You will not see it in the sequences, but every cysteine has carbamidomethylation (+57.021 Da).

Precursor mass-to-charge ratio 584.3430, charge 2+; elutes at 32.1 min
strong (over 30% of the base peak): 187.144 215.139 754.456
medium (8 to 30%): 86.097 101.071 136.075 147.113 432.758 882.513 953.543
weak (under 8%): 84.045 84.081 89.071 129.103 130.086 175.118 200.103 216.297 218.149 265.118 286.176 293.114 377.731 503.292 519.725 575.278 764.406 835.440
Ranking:
1. TLAQPAIQAVR, highly likely
Calculated mass: 1166.6772 Da | Precursor error: -4.9 ppm | Backbone bonds with an ion: 4 of 10 | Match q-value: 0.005 | Observed mass: 1166.671 Da
Peaks accounted for: 754.46 is y7, 187.14 is a2, 215.14 is b2, 953.54 is y9, 86.10 is imm L/I, 101.07 is imm Q, 882.51 is y8, 200.10 is int. AQ, 377.73 is y7^2+, 84.05 is imm Q-NH3, 175.12 is y1, 286.18 is b3

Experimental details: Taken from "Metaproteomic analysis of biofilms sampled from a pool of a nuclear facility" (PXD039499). Experimental condition: organism: biofilm bacterial community (Sphingomonas, Caulobacter, Acidovorax); material: biofilm scraped from pool wall; setting: storage pool for radioactive materials in a nuclear facility. Proteolysis was carried out with trypsin. What were the spectra measured on? Q Exactive HF.